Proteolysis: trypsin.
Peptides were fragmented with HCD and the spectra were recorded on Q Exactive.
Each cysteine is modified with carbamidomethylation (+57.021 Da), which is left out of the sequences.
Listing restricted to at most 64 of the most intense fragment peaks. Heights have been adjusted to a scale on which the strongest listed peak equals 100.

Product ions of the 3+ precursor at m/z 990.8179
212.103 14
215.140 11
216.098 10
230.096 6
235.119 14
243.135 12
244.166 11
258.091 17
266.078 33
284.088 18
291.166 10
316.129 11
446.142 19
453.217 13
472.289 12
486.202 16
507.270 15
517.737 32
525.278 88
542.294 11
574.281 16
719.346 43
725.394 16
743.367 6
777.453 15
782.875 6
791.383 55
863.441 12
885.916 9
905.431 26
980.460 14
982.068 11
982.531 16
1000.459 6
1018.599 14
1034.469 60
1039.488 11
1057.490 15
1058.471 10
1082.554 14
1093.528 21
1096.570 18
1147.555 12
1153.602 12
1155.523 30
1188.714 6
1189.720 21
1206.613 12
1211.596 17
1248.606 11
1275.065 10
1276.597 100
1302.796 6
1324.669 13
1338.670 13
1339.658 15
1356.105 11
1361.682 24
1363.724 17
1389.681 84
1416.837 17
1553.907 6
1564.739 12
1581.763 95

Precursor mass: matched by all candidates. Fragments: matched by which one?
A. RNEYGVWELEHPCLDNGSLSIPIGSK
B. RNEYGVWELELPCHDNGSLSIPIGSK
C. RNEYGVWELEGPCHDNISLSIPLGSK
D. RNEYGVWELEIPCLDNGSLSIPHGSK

The answer is D. b and y ions that find a matching peak: 9 for A, 13 for B, 9 for C and 17 for D.

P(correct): 99%
Fragment annotation:
215.14  int. EL-CO
230.10  int. PC-CO
235.12  int. PH
243.14  int. EL
258.09  int. PC
291.17  y3
316.13  int. WE
453.22  b7²⁺
486.20  int. PCLD
507.27  y5-H2O
517.74  b8²⁺
525.28  y5
574.28  b9²⁺
719.35  b6
725.39  y7
782.88  y15-NH3²⁺
791.38  y15²⁺
905.43  b7
982.53  y10
1034.47  b8
1058.47  b18-NH3²⁺
1096.57  y11
1147.56  b9
1211.60  y12
1248.61  a10
1276.60  b10
1361.68  a11
1389.68  b11
1564.74  y15-NH3
1581.76  y15